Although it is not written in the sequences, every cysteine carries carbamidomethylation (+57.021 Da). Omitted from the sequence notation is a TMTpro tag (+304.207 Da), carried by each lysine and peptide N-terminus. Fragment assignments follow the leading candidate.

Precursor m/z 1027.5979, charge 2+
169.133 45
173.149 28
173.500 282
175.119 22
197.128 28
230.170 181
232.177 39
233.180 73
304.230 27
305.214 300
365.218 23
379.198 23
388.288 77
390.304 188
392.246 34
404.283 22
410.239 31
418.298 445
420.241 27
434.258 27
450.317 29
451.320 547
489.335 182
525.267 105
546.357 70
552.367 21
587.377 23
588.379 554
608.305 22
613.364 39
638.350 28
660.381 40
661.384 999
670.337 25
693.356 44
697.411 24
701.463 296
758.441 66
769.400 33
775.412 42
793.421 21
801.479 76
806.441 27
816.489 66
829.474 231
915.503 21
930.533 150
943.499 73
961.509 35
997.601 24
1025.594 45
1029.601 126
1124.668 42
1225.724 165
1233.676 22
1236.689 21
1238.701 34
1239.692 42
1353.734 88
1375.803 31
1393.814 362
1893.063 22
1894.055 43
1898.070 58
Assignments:
451.320,y(1)
588.379,y(2)
701.463,y(3)
816.489,y(4)
930.533,y(5)
1029.601,y(6)
1225.724,y(8)
613.364,y(8)(2+)
1393.814,y(10)
697.411,y(10)(2+)
418.298,b(1)
489.335,b(2)
546.357,b(3)
661.384,b(4)
758.441,b(5)
829.474,b(6)
1025.594,b(8)
1124.668,b(9)
1238.701,b(10)
1353.734,b(11)
1375.803,y(10)-H2O
390.304,a(1)
801.479,a(6)
997.601,a(8)
169.133,int(PV-CO)
197.128,int(PV)
365.218,int(PAPV)
410.239,int(PVVN)
525.267,int(PVVND)
638.350,int(PVVNDI)
305.214,intact tag
Suggested sequence: LAGDPAPVVNDIHK
Match confidence: very high
Could also be: none close
Modified residues: only the fixed ones
Calculated mass: 2053.1817 Da
Precursor mass error: -0.2 ppm
Share of listed intensity explained: 78%
Neutral mass: 2053.181 Da
Residues the ladder does not order: P7-V8

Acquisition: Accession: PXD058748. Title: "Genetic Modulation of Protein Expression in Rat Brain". The sample was obtained from Rattus norvegicus. Sample details: material: whole brain. Protease for the digest: trypsin. The measurements used Orbitrap Fusion as the mass spectrometer and HCD for fragmentation.